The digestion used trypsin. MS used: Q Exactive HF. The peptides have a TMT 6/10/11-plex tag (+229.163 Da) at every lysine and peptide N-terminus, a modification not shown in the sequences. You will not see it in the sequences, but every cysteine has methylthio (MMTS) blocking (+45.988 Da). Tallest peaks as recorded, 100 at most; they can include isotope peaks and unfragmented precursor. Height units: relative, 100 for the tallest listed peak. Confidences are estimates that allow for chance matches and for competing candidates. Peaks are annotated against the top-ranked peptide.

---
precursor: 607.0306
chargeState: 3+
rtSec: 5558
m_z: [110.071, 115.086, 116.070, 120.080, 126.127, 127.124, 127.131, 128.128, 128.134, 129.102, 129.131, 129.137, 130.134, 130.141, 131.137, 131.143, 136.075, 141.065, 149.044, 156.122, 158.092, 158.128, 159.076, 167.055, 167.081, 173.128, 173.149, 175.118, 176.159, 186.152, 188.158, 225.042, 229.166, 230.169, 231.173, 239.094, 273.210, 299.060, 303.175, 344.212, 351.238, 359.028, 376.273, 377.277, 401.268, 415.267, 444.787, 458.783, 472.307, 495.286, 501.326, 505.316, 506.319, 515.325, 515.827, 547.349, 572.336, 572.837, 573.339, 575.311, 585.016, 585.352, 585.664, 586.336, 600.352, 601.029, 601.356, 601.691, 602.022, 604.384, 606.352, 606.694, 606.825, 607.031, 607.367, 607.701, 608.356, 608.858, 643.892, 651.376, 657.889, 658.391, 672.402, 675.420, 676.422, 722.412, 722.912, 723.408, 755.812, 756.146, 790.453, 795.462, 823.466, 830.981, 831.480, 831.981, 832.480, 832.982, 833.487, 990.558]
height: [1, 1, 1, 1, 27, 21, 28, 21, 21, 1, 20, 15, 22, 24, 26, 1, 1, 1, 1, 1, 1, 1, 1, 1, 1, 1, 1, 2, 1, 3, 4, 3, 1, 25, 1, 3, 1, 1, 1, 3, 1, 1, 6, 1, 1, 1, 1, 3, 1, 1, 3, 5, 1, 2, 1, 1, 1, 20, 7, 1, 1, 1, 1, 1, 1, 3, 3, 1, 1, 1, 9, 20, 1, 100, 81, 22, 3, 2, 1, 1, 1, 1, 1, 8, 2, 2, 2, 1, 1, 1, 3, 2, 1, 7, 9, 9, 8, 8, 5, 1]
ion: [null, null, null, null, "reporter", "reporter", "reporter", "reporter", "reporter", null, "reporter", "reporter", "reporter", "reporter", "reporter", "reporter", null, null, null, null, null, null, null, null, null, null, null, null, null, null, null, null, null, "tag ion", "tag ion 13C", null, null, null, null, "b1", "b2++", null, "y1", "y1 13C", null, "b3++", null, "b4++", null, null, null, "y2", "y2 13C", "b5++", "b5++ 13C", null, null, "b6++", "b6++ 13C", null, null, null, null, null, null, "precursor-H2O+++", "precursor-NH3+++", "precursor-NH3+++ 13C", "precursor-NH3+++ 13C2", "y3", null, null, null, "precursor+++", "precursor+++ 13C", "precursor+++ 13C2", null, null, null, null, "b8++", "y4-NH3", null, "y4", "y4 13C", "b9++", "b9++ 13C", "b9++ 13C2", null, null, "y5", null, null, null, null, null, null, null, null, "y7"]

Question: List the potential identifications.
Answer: NKQSLDAVEK
Chance of being right: 99%

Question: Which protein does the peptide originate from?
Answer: Carnitine O-palmitoyltransferase 1, liver isoform (Cpt1a, P97742, Mus musculus), residues 404 to 413 (other genes whose proteins hold it: 1).

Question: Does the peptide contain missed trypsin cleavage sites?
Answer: 1 found, after K2.